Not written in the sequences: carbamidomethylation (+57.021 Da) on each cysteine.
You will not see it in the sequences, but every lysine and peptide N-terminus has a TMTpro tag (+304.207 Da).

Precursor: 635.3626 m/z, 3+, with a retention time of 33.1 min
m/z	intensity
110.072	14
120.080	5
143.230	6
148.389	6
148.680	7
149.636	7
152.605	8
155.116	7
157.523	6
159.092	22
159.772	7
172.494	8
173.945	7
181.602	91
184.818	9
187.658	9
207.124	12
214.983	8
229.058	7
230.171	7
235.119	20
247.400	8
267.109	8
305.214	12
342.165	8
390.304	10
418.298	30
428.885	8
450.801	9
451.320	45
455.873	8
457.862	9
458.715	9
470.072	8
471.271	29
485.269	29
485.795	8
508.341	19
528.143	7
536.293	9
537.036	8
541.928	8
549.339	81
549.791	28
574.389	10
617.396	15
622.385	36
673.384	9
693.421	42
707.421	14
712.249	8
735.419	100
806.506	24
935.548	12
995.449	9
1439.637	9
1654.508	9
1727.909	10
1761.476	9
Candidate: IMWPHEIANGK - 0.99
PTMs: only the fixed ones; Theoretical neutral mass: 1903.0635 Da; Error: +1.3 ppm; Bonds covered: 9 of 10; Source protein: Integrin alpha-7 (Itga7, Q61738); Residues: 907-917; Measured neutral mass: 1903.066 Da; Stretches of unproven order: P4-H5
Peak identities: b3 (735.419) | b2 (549.339) | y1 (451.320) | y4 (693.421) | y3 (622.385) | b1 (418.298) | b5^2 (485.269) | b6^2 (549.791) | y5 (806.506) | Imm-W (159.092) | int PH (235.119) | y2 (508.341) | Imm-H (110.072) | a3 (707.421) | y6 (935.548) | int PH-28 (207.124) | intact tag (305.214) | a1 (390.304) | int HE (267.109)

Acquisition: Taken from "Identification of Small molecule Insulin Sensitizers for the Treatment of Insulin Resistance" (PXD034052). The sample was prepared from Mus musculus. The study develops a luminescence-based high-throughput assay for GLUT4 translocation and identifies a small-molecule insulin sensitizer that acts through Unc119 proteins, independently of PPAR. Proteomics samples were TMTpro 16-plex labelled, pooled and fractionated, so each run holds a mix of conditions. Experimental condition: multiplex: pooled TMTpro-16plex channels of mixed experimental conditions. The digestion used trypsin. The measurements used Orbitrap Eclipse as the mass spectrometer and HCD for fragmentation.